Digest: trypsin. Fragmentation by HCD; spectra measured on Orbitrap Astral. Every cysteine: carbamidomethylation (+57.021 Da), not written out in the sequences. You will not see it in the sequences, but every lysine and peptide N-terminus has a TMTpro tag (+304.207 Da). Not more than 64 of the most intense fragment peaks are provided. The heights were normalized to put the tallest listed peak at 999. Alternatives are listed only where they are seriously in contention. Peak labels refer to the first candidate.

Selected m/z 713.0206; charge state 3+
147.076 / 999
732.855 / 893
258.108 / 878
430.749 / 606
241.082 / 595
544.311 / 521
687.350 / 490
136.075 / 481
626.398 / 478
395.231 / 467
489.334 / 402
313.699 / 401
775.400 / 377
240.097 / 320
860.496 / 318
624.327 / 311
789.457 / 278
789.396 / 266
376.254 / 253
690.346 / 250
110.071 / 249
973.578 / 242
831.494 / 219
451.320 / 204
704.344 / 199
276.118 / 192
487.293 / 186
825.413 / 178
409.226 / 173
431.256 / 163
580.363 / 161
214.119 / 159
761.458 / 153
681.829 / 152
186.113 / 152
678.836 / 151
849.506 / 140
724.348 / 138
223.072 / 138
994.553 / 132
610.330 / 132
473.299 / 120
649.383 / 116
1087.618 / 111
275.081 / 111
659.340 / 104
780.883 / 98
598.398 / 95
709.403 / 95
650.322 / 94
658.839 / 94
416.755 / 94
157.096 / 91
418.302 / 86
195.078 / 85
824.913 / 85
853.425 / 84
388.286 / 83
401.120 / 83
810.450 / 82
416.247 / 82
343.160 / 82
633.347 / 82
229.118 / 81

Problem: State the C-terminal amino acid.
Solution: Glutamine (Q)

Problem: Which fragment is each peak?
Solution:
m/z 147.076: y1
m/z 276.118: y2
m/z 376.254: b1
m/z 489.334: b2
m/z 626.398: b3
m/z 313.699: b3++
m/z 789.457: b4
m/z 395.231: b4++
m/z 860.496: b5
m/z 430.749: b5++
m/z 973.578: b6
m/z 487.293: b6++
m/z 1087.618: b7
m/z 544.311: b7++
m/z 624.327: b8++
m/z 704.344: b9++
m/z 732.855: b10++
m/z 789.396: b11++
m/z 824.913: b12++
m/z 853.425: b13++
m/z 258.108: y2-H2O
m/z 724.348: b10-NH3++
m/z 780.883: b11-NH3++
m/z 598.398: a3
m/z 761.458: a4
m/z 157.096: internal GV
m/z 214.119: internal GGV
m/z 229.118: internal VE
m/z 275.081: internal NC
m/z 343.160: internal GGVE
m/z 110.071: imm H
m/z 136.075: imm Y

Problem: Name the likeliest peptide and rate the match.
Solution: AIHYALNCCGLAGGVEQ (confidence 0.99)